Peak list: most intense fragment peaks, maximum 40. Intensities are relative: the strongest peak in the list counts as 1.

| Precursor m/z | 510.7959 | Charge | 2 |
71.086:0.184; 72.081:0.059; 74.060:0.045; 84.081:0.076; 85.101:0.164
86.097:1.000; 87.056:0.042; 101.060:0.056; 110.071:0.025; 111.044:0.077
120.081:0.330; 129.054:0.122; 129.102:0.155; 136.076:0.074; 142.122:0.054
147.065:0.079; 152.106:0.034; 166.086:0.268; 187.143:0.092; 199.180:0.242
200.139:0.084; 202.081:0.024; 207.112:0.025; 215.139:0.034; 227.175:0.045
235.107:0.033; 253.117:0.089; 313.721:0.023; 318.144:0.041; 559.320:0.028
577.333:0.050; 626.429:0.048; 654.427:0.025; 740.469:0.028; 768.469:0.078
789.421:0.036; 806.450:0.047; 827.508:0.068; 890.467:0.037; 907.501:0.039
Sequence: LTLRGINSF [firm, 99%]
Calculated mass: 1019.5764 Da; Explained intensity: 56%; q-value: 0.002; Source protein: GPI-anchor transamidase component GPAA1 (GPAA1, O43292); Species: Homo sapiens
Peak annotations: 74.060 is immonium T, 86.097 is immonium L/I, 87.056 is immonium N, 120.081 is immonium F, 166.086 is y1, 187.143 is a2, 202.081 is int(NS), 215.139 is b2, 235.107 is y2-18, 253.117 is y2, 626.429 is a6, 654.427 is b6, 768.469 is b7, 789.421 is y7-17, 806.450 is y7, 890.467 is y8-17, 907.501 is y8

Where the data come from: Sample source (organism): Homo sapiens. Experimental condition: material: kidney tumour tissue; clinical group: renal cell carcinoma; extract: HLA class I immunopeptides (W6/32 immunoprecipitation); fraction: 5. Enzyme field: none; sample not digested. Spectrometer: Q Exactive HF.